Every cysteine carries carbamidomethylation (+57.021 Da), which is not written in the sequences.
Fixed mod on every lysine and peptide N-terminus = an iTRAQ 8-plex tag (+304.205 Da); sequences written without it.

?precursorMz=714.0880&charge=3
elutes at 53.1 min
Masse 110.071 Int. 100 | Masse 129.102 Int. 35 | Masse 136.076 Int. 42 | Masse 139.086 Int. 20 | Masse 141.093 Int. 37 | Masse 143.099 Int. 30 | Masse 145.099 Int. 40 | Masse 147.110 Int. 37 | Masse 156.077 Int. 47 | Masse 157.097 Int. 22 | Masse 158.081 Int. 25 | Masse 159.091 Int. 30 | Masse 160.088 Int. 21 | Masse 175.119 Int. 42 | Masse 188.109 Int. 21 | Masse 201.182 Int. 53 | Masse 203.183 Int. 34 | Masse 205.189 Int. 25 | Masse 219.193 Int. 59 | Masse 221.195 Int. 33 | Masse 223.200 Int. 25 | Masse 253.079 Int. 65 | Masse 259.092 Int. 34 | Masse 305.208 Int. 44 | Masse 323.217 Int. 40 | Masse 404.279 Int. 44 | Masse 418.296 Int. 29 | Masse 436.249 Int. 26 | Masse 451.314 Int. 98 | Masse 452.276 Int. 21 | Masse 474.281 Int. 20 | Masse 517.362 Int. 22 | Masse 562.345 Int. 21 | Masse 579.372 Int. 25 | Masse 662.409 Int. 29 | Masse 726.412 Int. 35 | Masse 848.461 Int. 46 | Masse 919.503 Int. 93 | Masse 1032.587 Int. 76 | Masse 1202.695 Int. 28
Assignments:
b1 404.28
y1 451.31
b2 517.36
y2-NH3 562.35
y2 579.37
y3-CH4SO 662.41
y3 726.41
b5 848.46
b6 919.50
b7 1032.59
b9 1202.70
Match: VLESDALIGVIM(ox)QK (confidence 99%)
Monoisotopic mass: 2139.2435 Da
Explained intensity: 33%
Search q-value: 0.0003
Protein's organism: Penaeus vannamei
Observed mass: 2139.242 Da
Order not fixed by the main ion series: E3-D5, I8-G9, V10-I11

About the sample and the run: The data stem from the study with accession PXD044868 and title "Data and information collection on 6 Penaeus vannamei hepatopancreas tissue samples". The sample derives from Penaeus vannamei. Experimental condition: material: hepatopancreas; treatment: white spot syndrome virus infection; time: 12 h post infection. Protease used: trypsin. Mass spectrometer used: Q Exactive HF.